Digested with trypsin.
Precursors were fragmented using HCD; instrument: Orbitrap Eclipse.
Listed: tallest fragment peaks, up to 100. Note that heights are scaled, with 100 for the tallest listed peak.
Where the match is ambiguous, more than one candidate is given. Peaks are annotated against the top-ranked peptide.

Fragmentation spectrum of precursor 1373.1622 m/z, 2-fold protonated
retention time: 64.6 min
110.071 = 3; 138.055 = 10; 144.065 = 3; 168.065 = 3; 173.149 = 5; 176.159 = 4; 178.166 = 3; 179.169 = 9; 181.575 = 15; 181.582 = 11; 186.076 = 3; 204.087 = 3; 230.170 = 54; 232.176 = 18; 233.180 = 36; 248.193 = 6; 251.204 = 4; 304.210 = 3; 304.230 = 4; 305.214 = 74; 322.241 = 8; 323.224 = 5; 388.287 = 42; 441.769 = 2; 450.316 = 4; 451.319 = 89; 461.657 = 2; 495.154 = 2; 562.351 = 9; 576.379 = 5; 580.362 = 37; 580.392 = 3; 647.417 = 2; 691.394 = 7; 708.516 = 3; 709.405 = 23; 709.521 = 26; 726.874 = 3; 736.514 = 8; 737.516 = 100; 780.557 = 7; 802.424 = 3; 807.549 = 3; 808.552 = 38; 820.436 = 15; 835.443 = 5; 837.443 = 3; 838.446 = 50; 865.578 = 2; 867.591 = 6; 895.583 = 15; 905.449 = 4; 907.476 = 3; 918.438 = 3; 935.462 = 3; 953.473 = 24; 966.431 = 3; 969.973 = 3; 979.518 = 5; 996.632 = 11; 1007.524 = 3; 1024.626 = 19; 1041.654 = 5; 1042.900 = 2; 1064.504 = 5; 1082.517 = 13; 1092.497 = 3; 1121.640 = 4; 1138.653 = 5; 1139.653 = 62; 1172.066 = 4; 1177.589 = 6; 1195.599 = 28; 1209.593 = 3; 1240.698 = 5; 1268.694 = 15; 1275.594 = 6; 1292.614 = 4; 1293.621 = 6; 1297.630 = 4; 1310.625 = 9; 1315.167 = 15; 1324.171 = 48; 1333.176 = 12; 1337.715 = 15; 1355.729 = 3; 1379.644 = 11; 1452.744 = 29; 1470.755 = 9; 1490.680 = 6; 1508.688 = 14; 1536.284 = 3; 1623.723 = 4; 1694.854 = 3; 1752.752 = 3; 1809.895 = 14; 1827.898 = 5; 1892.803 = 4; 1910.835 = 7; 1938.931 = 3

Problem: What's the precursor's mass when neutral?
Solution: It is 2744.310 Da, since (m/z − 1.00728) × 2 gives that value.

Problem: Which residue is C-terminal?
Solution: K, lysine.

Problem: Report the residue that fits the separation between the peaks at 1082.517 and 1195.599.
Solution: A difference of 113.082 is observed; it matches leucine or isoleucine (L/I), residue mass 113.084.

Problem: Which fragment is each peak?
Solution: {"451.319": "y1 +K(+304.21)", "580.362": "y2 +E", "709.405": "y3 +E", "838.446": "y4 +E", "953.473": "y5 +D", "1082.517": "y6 +E", "1195.599": "y7 +L", "1310.625": "y8 +D", "737.516": "b1 +(+304.21)-K(+304.21)", "808.552": "b2 +A", "895.583": "b3 +S", "1024.626": "b4 +E", "1139.653": "b5 +D", "1268.694": "b6 +E", "562.351": "y2-H2O", "691.394": "y3-H2O", "820.436": "y4-H2O", "935.462": "y5-H2O", "1064.504": "y6-H2O", "1177.589": "y7-H2O", "1292.614": "y8-H2O", "1379.644": "y9-H3PO4", "1508.688": "y10-H3PO4", "1623.723": "y11-H3PO4", "1752.752": "y12-H3PO4", "1910.835": "y14-H3PO4", "1121.640": "b5-H2O", "1337.715": "b7-H3PO4", "1452.744": "b8-H3PO4", "726.874": "b8-H3PO4(2+)", "1809.895": "b11-H3PO4", "905.449": "b11-H3PO4(2+)", "1938.931": "b12-H3PO4", "969.973": "b12-H3PO4(2+)", "709.521": "a1", "780.557": "a2", "867.591": "a3", "996.632": "a4", "1240.698": "a6", "1324.171": "precursor-H3PO4(2+)", "305.214": "tag ion"}

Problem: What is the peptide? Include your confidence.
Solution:
1. (+304.21)-K(+304.21)ASEDES(+79.97)DLEDEEEK(+304.21) (99%)

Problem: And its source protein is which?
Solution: DNA replication licensing factor MCM3 (Mcm3, P25206), residues 666 to 680.

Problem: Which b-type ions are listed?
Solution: b1, b2, b3, b4, b5 and b6.